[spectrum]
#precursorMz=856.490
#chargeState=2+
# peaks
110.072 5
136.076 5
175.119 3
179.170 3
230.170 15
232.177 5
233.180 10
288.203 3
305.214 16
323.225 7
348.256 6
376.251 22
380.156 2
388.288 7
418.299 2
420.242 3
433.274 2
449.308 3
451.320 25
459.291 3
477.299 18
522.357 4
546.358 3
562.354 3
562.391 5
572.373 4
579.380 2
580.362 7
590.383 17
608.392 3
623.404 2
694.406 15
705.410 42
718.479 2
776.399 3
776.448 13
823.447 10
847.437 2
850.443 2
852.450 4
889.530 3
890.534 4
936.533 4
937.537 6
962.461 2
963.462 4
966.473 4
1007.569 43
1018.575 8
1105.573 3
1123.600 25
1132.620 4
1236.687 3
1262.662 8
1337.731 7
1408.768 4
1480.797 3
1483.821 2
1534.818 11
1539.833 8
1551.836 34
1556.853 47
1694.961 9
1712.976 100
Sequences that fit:
* [TMTpro]-ATLN[Deamidated]ALENEK[TMTpro] | 0.99
Intensity explained: 42%
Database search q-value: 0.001
From protein: Medium-chain acyl-CoA ligase ACSF2, mitochondrial (LOC103057323, A0A9F2RDH4)
Protein positions: 288-297
Matched peaks:
ion	m/z
cleaved tag	305.214
a1	348.256
b1	376.251
a2	449.308
y1	451.320
b2-H2O	459.291
b2	477.299
y2-H2O	562.354
a3	562.391
b3-H2O	572.373
y2	580.362
b3	590.383
y3	694.406
b4	705.410
b5	776.448
y4	823.447
b6	889.530
y5	936.533
y6	1007.569
b7	1018.575
y7-NH3	1105.573
b8	1132.620

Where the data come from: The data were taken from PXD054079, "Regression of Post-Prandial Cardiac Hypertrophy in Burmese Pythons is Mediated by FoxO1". The biological source of the sample is Python bivittatus. Sample conditions: material: heart ventricle tissue; mixed: pooled feeding timepoints (TMT multiplex). Peptides were generated by digestion with trypsin. These spectra were measured on Q Exactive HF-X. Peaks come from MaxQuant's processed lists, in which most multiply charged fragments are given as 1+.